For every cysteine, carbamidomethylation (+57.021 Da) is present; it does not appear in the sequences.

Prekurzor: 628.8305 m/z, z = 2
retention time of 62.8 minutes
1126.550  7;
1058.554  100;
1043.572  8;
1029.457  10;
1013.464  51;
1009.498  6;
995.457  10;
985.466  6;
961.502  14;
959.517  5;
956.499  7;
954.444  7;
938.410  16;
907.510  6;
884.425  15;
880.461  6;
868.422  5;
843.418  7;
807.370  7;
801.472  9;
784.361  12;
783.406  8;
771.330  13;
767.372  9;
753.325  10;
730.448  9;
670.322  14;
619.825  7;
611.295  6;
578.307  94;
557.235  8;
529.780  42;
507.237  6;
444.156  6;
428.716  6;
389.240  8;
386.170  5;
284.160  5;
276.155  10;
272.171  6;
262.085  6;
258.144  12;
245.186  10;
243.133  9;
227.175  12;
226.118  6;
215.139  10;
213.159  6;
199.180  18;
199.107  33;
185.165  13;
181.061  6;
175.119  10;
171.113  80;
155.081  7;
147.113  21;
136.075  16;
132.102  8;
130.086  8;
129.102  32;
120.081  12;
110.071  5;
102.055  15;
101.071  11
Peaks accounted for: 102.055: immonium E | 129.102: y1-H2O | 130.086: y1-NH3 | 147.113: y1 | 171.113: a2 | 199.107: b2 | 199.180: internal LI-CO | 215.139: internal IE-CO | 227.175: internal LI | 243.133: internal IE | 258.144: y2-H2O | 276.155: y2 | 389.240: y3 | 444.156: internal PCAD | 529.780: y9++ | 557.235: internal PCADL | 578.307: y10++ | 619.825: prec-H2O++ | 670.322: internal PCADLI | 801.472: y7 | 868.422: b8 | 961.502: y8 | 1058.554: y9
Best match: TPPCADLIIEK
Conf.: firm, 99%
Runners-up: -
Modifications: only the fixed ones
Formula: C55H93N13O18S
Mass error: -1.4 ppm
Explained intensity: 60%
Backbone bonds with an ion: 7 of 10
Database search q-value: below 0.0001
Neutral mass: 1255.646 Da
Residues the ladder does not order: A5-I8

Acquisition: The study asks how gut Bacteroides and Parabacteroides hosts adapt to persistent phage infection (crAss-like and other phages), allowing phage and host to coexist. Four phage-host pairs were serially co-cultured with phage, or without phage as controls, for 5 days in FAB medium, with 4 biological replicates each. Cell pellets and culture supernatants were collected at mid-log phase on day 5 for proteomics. Protein digestion was performed with trypsin. Mass spectrometer Orbitrap Exploris 480, fragmentation HCD.